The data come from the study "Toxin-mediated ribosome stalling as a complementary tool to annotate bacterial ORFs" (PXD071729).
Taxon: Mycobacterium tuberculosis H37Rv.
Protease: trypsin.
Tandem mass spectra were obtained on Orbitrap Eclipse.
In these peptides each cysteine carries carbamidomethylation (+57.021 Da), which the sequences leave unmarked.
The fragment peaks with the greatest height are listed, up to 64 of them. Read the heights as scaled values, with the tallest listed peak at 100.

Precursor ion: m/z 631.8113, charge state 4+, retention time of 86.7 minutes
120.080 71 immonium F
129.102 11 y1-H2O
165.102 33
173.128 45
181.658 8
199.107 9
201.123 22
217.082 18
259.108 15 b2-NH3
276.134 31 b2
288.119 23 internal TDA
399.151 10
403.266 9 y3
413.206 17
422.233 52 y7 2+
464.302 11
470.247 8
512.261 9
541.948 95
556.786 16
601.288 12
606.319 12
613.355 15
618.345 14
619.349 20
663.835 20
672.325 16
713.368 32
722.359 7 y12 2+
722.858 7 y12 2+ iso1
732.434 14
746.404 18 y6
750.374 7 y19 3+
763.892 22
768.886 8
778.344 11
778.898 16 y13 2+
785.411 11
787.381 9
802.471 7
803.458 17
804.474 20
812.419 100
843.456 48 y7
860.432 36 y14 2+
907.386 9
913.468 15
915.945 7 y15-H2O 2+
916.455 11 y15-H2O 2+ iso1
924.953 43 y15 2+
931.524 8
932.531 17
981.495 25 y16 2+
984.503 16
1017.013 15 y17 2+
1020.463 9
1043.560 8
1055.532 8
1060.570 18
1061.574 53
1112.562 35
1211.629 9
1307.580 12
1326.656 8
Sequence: FQTDALEYLDRDDVPDEVKQK
Estimated confidence: high, 99%
Mods: none; Calculated mass: 2523.2129 Da; Error: +1.3 ppm; Cleavages seen: 10 of 20; Protein: Conserved protein (Rv1978, O53979); Organism: Mycobacterium tuberculosis; Order taken from the database: F1-Q2, T3-D4, D10-V14, D16-V18, K19-K21
Probable co-eluting peptide: TGIPTVDVGAAQLAMHSAR (3+, m/z 632.33): y4 at 470.247, y5 at 601.288, y6 at 672.325, y7 at 785.411, y8 at 913.468, y9 at 984.503, y11 at 1112.562, y12 at 1211.629, y13 at 1326.656